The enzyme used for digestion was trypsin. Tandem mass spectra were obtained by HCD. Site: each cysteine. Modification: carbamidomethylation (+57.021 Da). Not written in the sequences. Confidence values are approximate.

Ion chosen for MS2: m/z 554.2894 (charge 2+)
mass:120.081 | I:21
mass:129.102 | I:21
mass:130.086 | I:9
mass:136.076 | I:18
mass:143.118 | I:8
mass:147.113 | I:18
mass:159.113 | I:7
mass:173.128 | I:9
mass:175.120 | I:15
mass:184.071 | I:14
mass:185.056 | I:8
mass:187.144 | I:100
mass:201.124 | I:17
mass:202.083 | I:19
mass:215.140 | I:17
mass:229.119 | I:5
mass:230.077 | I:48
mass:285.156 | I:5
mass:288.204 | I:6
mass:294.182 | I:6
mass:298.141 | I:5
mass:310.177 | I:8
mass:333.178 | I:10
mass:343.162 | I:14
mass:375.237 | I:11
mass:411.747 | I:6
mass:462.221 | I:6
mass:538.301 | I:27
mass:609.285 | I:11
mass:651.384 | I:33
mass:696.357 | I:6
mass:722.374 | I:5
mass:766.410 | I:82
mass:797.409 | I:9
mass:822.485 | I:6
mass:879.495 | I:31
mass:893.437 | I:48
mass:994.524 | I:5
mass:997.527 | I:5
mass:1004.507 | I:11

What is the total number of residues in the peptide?
Residue count: 10.

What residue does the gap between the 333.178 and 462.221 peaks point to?
Subtraction gives 129.043, which matches the residue mass of glutamate (E) (129.043).

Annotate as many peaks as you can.
y1 +K (147.113) | y3 +GE (333.178) | y4 +E (462.221) | y5 +F (609.285) | y6 +L (722.374) | y8 +GN (893.437) | b2 +TI (215.140) | y1-H2O (129.102) | y1-NH3 (130.086) | a2 (187.144) | int. IGN (285.156) | immonium F (120.081)

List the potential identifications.
  TIGNLFEGEK 0.99

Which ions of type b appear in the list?
b2.

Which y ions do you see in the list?
y1, y3, y4, y5, y6 and y8.